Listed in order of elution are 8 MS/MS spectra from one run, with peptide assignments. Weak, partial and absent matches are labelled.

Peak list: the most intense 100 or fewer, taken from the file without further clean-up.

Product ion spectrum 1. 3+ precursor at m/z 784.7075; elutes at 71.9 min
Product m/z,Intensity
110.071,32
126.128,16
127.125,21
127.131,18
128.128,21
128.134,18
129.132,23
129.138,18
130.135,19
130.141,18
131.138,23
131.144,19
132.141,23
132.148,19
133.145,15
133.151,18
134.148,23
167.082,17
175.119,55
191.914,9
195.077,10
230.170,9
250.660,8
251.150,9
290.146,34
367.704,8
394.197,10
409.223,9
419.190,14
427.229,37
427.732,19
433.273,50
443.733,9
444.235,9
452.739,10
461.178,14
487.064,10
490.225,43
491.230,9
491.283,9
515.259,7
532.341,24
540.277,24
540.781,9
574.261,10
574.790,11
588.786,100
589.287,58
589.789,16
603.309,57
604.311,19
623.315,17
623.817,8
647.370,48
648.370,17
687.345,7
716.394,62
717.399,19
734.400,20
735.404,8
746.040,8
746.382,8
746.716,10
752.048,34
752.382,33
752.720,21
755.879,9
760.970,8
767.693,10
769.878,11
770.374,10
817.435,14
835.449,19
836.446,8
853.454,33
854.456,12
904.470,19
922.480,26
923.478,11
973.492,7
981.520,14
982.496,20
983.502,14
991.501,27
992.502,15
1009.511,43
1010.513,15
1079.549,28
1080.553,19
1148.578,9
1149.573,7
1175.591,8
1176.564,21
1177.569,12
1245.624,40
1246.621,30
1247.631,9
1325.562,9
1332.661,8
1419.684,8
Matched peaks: y_1 +R at 175.119, y_2 +D at 290.146, y_3 +E at 419.190, y_4 +A at 490.225, y_5 +L at 603.309, y_6 +L at 716.394, y_7 +H at 853.454, y_7(2+) at 427.229, y_8 +E at 982.496, y_9 +P at 1079.549, y_9(2+) at 540.277, y_14(2+) at 769.878, b_1 +[TMTpro]-Q at 433.273, b_2 +V at 532.341, b_3 +N[Deamidated] at 647.370, y_7-H2O at 835.449, y_10-H2O at 1148.578, y_10-H2O(2+) at 574.790, y_11-H2O at 1245.624, y_11-H2O(2+) at 623.315, y_12-H2O at 1332.661, y_13-H2O at 1419.684, b_5-H3PO4 at 817.435, b_6-H3PO4 at 904.470, b_7-H3PO4 at 991.501, b_9-H3PO4 at 1175.591, parent-H3PO4(3+) at 752.048, parent(2+) at 1176.564, int HL at 251.150, immonium H at 110.071, reporter ion at 126.128, reporter ion at 127.125, reporter ion at 127.131, reporter ion at 128.128, reporter ion at 128.134, reporter ion at 129.132, reporter ion at 129.138, reporter ion at 130.135, reporter ion at 130.141, reporter ion at 131.138, reporter ion at 131.144, reporter ion at 132.141, reporter ion at 132.148, reporter ion at 133.145, reporter ion at 133.151, reporter ion at 134.148, y_7(2+)+i at 427.732, y_4+i at 491.230, y_9(2+)+i at 540.781, y_5+i at 604.311, y_11-H2O(2+)+i at 623.817, b_3+i at 648.370, y_6+i at 717.399, parent-H3PO4(3+)+i at 752.382, parent-H3PO4(3+)+2i at 752.720, y_14(2+)+i at 770.374, y_7-H2O+i at 836.446, y_7+i at 854.456, y_8+i at 983.502, b_7-H3PO4+i at 992.502, y_9+i at 1080.553, y_10-H2O+i at 1149.573, y_11-H2O+i at 1246.621, y_11-H2O+2i at 1247.631
Leading candidate: [TMTpro]-QVN[Deamidated]S[Phospho]TSSPSPEHLLAEDR
Assignment confidence: fairly high, 90%
Alternatives: none
Modified residues: a TMTpro tag on the N-terminus, deamidation on N3 and phosphorylation on S4 | Calculated mass: 2351.0967 Da | Explained intensity: 72% | Residues whose order the peaks leave open: T5-S9

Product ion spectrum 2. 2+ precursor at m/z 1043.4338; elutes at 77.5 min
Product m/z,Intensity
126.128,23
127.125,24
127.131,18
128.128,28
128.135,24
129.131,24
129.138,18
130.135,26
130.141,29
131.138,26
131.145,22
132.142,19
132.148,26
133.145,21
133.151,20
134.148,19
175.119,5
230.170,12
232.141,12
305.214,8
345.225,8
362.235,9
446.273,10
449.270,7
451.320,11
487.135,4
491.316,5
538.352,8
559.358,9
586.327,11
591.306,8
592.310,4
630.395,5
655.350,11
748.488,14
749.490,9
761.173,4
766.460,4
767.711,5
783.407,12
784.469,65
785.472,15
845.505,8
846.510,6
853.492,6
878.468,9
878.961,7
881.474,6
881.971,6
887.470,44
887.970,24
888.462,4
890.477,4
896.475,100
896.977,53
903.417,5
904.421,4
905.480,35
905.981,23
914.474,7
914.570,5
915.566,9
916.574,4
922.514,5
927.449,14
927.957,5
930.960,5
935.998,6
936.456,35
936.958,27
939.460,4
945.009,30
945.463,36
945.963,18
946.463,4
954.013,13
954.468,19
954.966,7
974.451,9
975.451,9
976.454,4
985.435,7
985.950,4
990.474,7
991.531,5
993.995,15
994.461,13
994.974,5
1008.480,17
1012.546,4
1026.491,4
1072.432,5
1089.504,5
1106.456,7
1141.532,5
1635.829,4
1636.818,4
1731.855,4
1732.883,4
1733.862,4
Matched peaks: y_1 +R at 175.119, y_2 +G at 232.141, y_3 +L at 345.225, y_4 +T at 446.273, y_5 +L at 559.358, y_6 +A at 630.395, y_8 +PG at 784.469, b_1 +[TMTpro]-G at 362.235, b_2 +S at 449.270, b_3 +H at 586.327, y_8-H2O at 766.460, y_9-H3PO4 at 853.492, b_4-H3PO4 at 655.350, b_5-H3PO4 at 783.407, parent-H3PO4(2+) at 994.461, whole tag at 305.214, reporter ion at 126.128, reporter ion at 127.125, reporter ion at 127.131, reporter ion at 128.128, reporter ion at 128.135, reporter ion at 129.131, reporter ion at 129.138, reporter ion at 130.135, reporter ion at 130.141, reporter ion at 131.138, reporter ion at 131.145, reporter ion at 132.142, reporter ion at 132.148, reporter ion at 133.145, reporter ion at 133.151, reporter ion at 134.148, y_8+i at 785.472
Leading candidate: [TMTpro]-GSHS[Phospho]QSS[Phospho]S[Phospho]PGALTLGR
Assignment confidence: medium, 80%
Alternatives: [TMTpro]-GSHSQS[Phospho]S[Phospho]S[Phospho]PGALTLGR, very low, 20%
Localization is not certain.

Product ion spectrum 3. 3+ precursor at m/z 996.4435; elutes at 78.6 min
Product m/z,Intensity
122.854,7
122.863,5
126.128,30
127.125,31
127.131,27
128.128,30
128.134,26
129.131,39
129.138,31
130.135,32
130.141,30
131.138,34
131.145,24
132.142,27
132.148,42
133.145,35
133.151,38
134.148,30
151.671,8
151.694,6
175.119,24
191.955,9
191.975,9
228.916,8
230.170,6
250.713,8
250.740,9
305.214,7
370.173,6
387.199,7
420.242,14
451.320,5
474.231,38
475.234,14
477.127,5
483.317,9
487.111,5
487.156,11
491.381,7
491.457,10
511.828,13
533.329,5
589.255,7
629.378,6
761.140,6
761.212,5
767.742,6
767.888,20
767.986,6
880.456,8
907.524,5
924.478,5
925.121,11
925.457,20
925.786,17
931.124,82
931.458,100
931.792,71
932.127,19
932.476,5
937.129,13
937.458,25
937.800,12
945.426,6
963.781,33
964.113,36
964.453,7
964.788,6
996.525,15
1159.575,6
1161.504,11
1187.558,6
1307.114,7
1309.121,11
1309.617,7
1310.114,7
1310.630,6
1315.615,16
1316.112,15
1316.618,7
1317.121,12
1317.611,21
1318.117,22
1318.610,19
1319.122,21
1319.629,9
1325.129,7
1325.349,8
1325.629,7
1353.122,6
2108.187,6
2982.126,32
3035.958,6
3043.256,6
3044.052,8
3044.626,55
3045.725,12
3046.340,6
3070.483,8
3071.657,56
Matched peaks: y_1 +R at 175.119, y_3 +PD at 387.199, y_4 +S at 474.231, y_5 +D at 589.255, y_9 at 945.426, y_11 +ES at 1161.504, b_1 +[TMTpro]-D at 420.242, b_2 +L at 533.329, b_3(2+) +K[TMTpro] at 483.317, b_4(2+) +G at 511.828, y_3-NH3 at 370.173, whole tag at 305.214, reporter ion at 126.128, reporter ion at 127.125, reporter ion at 127.131, reporter ion at 128.128, reporter ion at 128.134, reporter ion at 129.131, reporter ion at 129.138, reporter ion at 130.135, reporter ion at 130.141, reporter ion at 131.138, reporter ion at 131.145, reporter ion at 132.142, reporter ion at 132.148, reporter ion at 133.145, reporter ion at 133.151, reporter ion at 134.148, y_4+i at 475.234
Leading candidate: [TMTpro]-DLK[TMTpro]GPS[Phospho]S[Phospho]QEDESGGLEDSPDR via the M+1 peak
Assignment confidence: fairly high, 90%
Alternatives: [TMTpro]-DLK[TMTpro]GPS[Phospho]S[Phospho]Q[Deamidated]EDESGGLEDSPDR, very low, 10%
Deamidation and a 13C precursor both add about 1 Da.
Modified residues: a TMTpro tag on the N-terminus, a TMTpro tag on K3, phosphorylation on S6 and phosphorylation on S7 | Calculated mass: 2985.3139 Da | Explained intensity: 38% | Residues whose order the peaks leave open: P5-D10, E11-S12, G13-E16, P19-D20

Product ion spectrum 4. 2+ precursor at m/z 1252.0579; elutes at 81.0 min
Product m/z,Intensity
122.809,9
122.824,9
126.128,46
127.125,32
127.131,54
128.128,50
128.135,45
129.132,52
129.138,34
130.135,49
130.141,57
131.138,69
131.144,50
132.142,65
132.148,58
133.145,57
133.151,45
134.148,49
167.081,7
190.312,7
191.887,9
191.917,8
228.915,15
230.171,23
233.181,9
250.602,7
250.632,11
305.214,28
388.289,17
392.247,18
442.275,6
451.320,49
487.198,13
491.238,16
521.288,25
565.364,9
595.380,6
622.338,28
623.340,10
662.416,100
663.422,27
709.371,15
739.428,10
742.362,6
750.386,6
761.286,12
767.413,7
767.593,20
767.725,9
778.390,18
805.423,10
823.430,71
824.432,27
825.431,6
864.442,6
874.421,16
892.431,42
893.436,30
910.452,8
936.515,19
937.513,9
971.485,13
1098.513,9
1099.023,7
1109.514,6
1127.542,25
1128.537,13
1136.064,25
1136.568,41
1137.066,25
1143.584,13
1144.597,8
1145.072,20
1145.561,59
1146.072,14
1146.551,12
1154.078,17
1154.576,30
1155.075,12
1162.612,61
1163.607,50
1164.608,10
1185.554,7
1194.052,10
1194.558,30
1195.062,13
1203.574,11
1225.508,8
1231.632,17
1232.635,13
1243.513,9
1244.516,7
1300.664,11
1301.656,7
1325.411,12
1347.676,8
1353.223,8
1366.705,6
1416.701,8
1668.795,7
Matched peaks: y_1 +K[TMTpro] at 451.320, y_4 +C[Carbamidomethyl]PN[Deamidated] at 823.430, y_5 +I at 936.515, y_7 +PE at 1162.612, b_1 +[TMTpro]-S at 392.247, b_2 +E at 521.288, b_3 +T at 622.338, b_4 +S at 709.371, b_6 +SN at 910.452, y_4-H2O at 805.423, y_8-H3PO4 at 1231.632, b_5-H2O at 778.390, b_6-H2O at 892.431, b_9-H3PO4 at 1243.513, whole tag at 305.214, reporter ion at 126.128, reporter ion at 127.125, reporter ion at 127.131, reporter ion at 128.128, reporter ion at 128.135, reporter ion at 129.132, reporter ion at 129.138, reporter ion at 130.135, reporter ion at 130.141, reporter ion at 131.138, reporter ion at 131.144, reporter ion at 132.142, reporter ion at 132.148, reporter ion at 133.145, reporter ion at 133.151, reporter ion at 134.148, b_3+i at 623.340, y_4+i at 824.432, y_4+2i at 825.431, b_6-H2O+i at 893.436, y_5+i at 937.513, y_7+i at 1163.607, y_7+2i at 1164.608, y_8-H3PO4+i at 1232.635, b_9-H3PO4+i at 1244.516
Leading candidate: [TMTpro]-SETSSNPS[Phospho]S[Phospho]PEIC[Carbamidomethyl]PN[Deamidated]K[TMTpro]
Assignment confidence: fairly high, 90%
Alternatives: none
Modified residues: a TMTpro tag on the N-terminus, phosphorylation on S8, phosphorylation on S9, carbamidomethylation on C13, deamidation on N15 and a TMTpro tag on K16 | Calculated mass: 2502.0884 Da | Explained intensity: 61% | Residues whose order the peaks leave open: S5-N6, P7-S9, P10-E11, C13-N15

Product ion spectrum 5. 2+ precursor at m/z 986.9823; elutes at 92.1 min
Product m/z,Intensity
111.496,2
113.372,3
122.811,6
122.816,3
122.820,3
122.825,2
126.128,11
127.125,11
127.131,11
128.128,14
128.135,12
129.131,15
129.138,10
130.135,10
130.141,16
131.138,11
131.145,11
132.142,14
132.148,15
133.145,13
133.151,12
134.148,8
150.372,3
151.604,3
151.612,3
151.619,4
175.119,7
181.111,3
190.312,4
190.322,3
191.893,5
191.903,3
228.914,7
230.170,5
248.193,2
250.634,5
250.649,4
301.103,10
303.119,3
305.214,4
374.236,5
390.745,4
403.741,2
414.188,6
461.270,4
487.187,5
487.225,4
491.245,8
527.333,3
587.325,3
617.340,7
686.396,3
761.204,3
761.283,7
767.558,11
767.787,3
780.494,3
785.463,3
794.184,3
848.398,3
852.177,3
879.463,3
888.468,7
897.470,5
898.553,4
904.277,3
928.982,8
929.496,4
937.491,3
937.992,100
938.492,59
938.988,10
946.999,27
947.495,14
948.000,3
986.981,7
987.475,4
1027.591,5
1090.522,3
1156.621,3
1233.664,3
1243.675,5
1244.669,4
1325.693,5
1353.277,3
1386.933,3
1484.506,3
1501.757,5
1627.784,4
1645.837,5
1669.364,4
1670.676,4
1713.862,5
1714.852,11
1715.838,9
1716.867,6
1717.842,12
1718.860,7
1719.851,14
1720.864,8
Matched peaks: y_1 +R at 175.119, y_7 at 587.325, y_8 +V at 686.396, y_9 +V at 785.463, y_10 +L at 898.553, y_11 +E at 1027.591, y_12 +E at 1156.621, y_13 +S at 1243.675, y_15 +Q[Deamidated]E at 1501.757, b_5-H3PO4 at 848.398, b_7-H3PO4 at 1090.522, parent-H3PO4(2+) at 937.992, parent(2+) at 986.981, whole tag at 305.214, reporter ion at 126.128, reporter ion at 127.125, reporter ion at 127.131, reporter ion at 128.128, reporter ion at 128.135, reporter ion at 129.131, reporter ion at 129.138, reporter ion at 130.135, reporter ion at 130.141, reporter ion at 131.138, reporter ion at 131.145, reporter ion at 132.142, reporter ion at 132.148, reporter ion at 133.145, reporter ion at 133.151, reporter ion at 134.148, parent-H3PO4(2+)+i at 938.492, parent-H3PO4(2+)+2i at 938.988, parent(2+)+i at 987.475, y_13+i at 1244.669
Leading candidate: [TMTpro]-S[Phospho]Q[Deamidated]ESEELVVAGGGGLR
Assignment confidence: fairly high, 90%
Alternatives: none
Modified residues: a TMTpro tag on the N-terminus, phosphorylation on S1 and deamidation on Q2 | Calculated mass: 1971.9475 Da | Explained intensity: 55% | Residues whose order the peaks leave open: Q2-E3, A10-L15

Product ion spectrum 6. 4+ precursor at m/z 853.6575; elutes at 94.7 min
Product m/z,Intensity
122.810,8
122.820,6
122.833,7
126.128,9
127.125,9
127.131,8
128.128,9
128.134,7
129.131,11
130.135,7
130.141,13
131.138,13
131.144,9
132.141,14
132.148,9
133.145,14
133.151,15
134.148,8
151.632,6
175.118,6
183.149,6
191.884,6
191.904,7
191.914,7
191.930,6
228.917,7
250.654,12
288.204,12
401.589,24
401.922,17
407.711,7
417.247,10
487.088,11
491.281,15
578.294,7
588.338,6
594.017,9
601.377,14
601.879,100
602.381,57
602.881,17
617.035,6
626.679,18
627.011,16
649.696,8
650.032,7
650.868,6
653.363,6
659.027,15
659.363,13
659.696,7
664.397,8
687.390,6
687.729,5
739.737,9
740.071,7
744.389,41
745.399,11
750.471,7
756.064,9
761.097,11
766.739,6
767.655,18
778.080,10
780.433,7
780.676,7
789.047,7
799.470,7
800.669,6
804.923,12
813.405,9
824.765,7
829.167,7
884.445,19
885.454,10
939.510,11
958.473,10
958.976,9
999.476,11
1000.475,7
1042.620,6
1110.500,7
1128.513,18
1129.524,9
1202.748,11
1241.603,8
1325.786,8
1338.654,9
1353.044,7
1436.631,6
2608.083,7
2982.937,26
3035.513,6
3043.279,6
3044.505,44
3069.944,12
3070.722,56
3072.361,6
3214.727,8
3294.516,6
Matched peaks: y_1 +R at 175.118, y_2 +L at 288.204, y_3 +E at 417.247, y_6 +PTE at 744.389, y_12 at 1436.631, b_5(2+) at 650.868, y_7-H3PO4 at 813.405, y_8-H3PO4 at 884.445, y_9-H3PO4 at 999.476, y_10-H3PO4 at 1128.513, y_11-H3PO4 at 1241.603, y_12-H3PO4 at 1338.654, b_5-H3PO4 at 1202.748, b_5-H3PO4(2+) at 601.879, b_9-H3PO4(2+) at 799.470, b_11-H3PO4(2+) at 939.510, parent-H3PO4(4+) at 829.167, reporter ion at 126.128, reporter ion at 127.125, reporter ion at 127.131, reporter ion at 128.128, reporter ion at 128.134, reporter ion at 129.131, reporter ion at 130.135, reporter ion at 130.141, reporter ion at 131.138, reporter ion at 131.144, reporter ion at 132.141, reporter ion at 132.148, reporter ion at 133.145, reporter ion at 133.151, reporter ion at 134.148, b_5-H3PO4(2+)+i at 602.381, b_5-H3PO4(2+)+2i at 602.881, y_6+i at 745.399, y_8-H3PO4+i at 885.454, y_9-H3PO4+i at 1000.475, y_10-H3PO4+i at 1129.524
Leading candidate: [TMTpro]-ERPK[TMTpro]T[Phospho]PPSNLS[Phospho]PIEDAS[Phospho]PTEELR
Assignment confidence: high, 98%
Alternatives: none
Modified residues: a TMTpro tag on the N-terminus, a TMTpro tag on K4, phosphorylation on T5, phosphorylation on S11 and phosphorylation on S17 | Calculated mass: 3410.6058 Da | Explained intensity: 46% | Residues whose order the peaks leave open: E1-T5, P6-S11, P12-S17, P18-E20

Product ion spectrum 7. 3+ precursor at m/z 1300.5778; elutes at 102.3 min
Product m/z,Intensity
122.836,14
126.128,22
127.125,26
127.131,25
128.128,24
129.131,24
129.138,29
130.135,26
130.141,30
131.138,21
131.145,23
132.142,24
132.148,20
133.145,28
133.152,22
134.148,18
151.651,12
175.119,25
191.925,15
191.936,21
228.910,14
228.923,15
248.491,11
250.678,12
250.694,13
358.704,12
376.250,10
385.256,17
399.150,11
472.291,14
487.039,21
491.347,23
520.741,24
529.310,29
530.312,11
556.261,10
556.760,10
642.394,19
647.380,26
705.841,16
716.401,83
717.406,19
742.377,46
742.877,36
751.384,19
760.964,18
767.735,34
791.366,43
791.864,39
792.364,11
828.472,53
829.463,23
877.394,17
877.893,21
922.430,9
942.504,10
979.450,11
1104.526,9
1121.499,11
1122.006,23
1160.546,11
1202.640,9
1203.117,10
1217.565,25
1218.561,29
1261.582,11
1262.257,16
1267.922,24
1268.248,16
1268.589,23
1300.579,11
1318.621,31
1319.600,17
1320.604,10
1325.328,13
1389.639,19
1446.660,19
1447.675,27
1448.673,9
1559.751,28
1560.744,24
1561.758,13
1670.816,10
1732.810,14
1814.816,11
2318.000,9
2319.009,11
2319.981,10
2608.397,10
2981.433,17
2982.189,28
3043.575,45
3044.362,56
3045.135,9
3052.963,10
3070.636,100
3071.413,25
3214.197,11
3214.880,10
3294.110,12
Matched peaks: y_1 +R at 175.119, y_3 +PL at 385.256, y_4 +S at 472.291, y_5 +G at 529.310, y_6 +L at 642.394, y_8 +GE at 828.472, y_11 +GC[Carbamidomethyl]D at 1160.546, y_12 +G at 1217.565, y_13 +T at 1318.621, y_14 +A at 1389.639, y_15 +G at 1446.660, y_16 +L at 1559.751, y_20(2+) at 979.450, y_24 at 2318.000, b_1 +[TMTpro]-A at 376.250, b_3 +RD at 647.380, b_6(2+) +S[Phospho]PE at 520.741, b_7(2+) +A at 556.261, b_13(2+) at 791.366, b_15(2+) +GD at 877.394, y_23-H2O(2+) at 1122.006, b_4-H3PO4 at 716.401, b_4-H3PO4(2+) at 358.704, b_6-H3PO4 at 942.504, b_13-H3PO4(2+) at 742.377, b_17-H3PO4(2+) at 922.430, b_21-H3PO4(2+) at 1121.499, int PEGD at 399.150, reporter ion at 126.128, reporter ion at 127.125, reporter ion at 127.131, reporter ion at 128.128, reporter ion at 129.131, reporter ion at 129.138, reporter ion at 130.135, reporter ion at 130.141, reporter ion at 131.138, reporter ion at 131.145, reporter ion at 132.142, reporter ion at 132.148, reporter ion at 133.145, reporter ion at 133.152, reporter ion at 134.148, y_5+i at 530.312, b_7(2+)+i at 556.760, b_4-H3PO4+i at 717.406, b_13-H3PO4(2+)+i at 742.877, b_13(2+)+i at 791.864, b_13(2+)+2i at 792.364, b_15(2+)+i at 877.893, y_12+i at 1218.561, y_15+i at 1447.675, y_15+2i at 1448.673, y_16+i at 1560.744, y_16+2i at 1561.758, y_24+i at 2319.009
Leading candidate: [TMTpro]-ARDS[Phospho]PEAGAGLGN[Deamidated]GDMGPEGDLGATGGC[Carbamidomethyl]DGELGSPLR via the M+1 peak
Assignment confidence: fairly high, 90%
Alternatives: none
Modified residues: a TMTpro tag on the N-terminus, phosphorylation on S4, deamidation on N13 and carbamidomethylation on C28 | Calculated mass: 3897.7107 Da | Explained intensity: 60% | Residues whose order the peaks leave open: R2-D3, S4-E6, G8-N13, G14-D15, M16-G17, P18-D21, G27-D29, G30-E31, P35-L36

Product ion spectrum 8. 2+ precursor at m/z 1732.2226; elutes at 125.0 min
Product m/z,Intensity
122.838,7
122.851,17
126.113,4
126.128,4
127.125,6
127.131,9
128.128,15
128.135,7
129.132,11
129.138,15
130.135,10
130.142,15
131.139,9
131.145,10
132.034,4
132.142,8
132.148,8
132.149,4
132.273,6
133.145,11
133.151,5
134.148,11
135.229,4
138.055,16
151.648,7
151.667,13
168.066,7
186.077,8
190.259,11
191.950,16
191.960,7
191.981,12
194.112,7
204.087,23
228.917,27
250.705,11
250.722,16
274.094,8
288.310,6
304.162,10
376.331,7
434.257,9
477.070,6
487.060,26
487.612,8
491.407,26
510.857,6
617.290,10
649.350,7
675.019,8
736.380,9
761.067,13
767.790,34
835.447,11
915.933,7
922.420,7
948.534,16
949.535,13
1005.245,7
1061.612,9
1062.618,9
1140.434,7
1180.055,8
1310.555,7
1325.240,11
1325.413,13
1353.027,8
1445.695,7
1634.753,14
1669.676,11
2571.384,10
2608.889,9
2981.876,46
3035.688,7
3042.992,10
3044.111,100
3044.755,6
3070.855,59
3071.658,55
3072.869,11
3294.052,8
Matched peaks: y_2 +ER at 304.162, y_5 +PSE at 617.290, y_8 +ASF at 922.420, b_1 +[TMTpro]-E at 434.257, b_3 +SQ at 649.350, b_4 +S at 736.380, b_5 +V at 835.447, b_6 +L at 948.534, b_7 +I at 1061.612, reporter ion at 126.128, reporter ion at 127.125, reporter ion at 127.131, reporter ion at 128.128, reporter ion at 128.135, reporter ion at 129.132, reporter ion at 129.138, reporter ion at 130.135, reporter ion at 130.142, reporter ion at 131.139, reporter ion at 131.145, reporter ion at 132.142, reporter ion at 132.148, reporter ion at 132.149, reporter ion at 133.145, reporter ion at 133.151, reporter ion at 134.148, b_6+i at 949.535, b_7+i at 1062.618
Leading candidate: [TMTpro]-ESQSVLIADGDGS[Phospho]EVS[Phospho]DEEEASFPSEER via the M+1 peak
Assignment confidence: medium, 70%
Alternatives: [TMTpro]-ESQSVLIADGDGS[Phospho]EVSDEEEAS[Phospho]FPSEER via the M+1 peak, very low, 10%; [TMTpro]-ESQSVLIADGDGSEVS[Phospho]DEEEAS[Phospho]FPSEER via the M+1 peak, very low, 10%
Localization is not certain.

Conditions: Source species: Mus musculus. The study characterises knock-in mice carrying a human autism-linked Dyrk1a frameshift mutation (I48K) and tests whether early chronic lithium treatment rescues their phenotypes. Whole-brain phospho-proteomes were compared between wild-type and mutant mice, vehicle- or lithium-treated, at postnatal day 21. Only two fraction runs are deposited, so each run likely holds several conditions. enzyme=trypsin. Acquisition: HCD on Orbitrap Fusion.